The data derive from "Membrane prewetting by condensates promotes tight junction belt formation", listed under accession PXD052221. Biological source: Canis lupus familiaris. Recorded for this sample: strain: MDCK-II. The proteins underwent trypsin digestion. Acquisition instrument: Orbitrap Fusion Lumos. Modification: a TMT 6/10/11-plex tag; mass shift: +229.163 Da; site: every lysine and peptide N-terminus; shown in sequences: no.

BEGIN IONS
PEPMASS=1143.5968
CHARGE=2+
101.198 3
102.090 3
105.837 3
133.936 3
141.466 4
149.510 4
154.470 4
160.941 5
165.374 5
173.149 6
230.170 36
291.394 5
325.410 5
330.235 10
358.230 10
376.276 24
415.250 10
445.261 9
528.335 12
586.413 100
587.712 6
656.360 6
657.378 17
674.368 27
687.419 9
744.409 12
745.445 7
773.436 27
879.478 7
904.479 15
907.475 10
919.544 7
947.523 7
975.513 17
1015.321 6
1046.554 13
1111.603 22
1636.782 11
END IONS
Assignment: QSTQVMAASM[+15.9949]SAFDPLK
ID confidence: 99%
Other candidates: nothing close
PTMs: oxidation on M10
Monoisotopic mass: 2285.1801 Da
Explained intensity: 71%
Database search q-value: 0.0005
Stretches of unproven order: T3-Q4, S9-S11, A12-D14, P15-L16
Ions assigned:
230.170: whole tag
330.235: a1
358.230: b1
376.276: y1
445.261: b2
586.413: y3
656.360: b4-H2O
674.368: b4
745.445: a5
773.436: b5
904.479: b6
919.544: y6
947.523: a7
975.513: b7
1046.554: b8
1111.603: precursor-CH4SO^2
1636.782: b14-CH4SO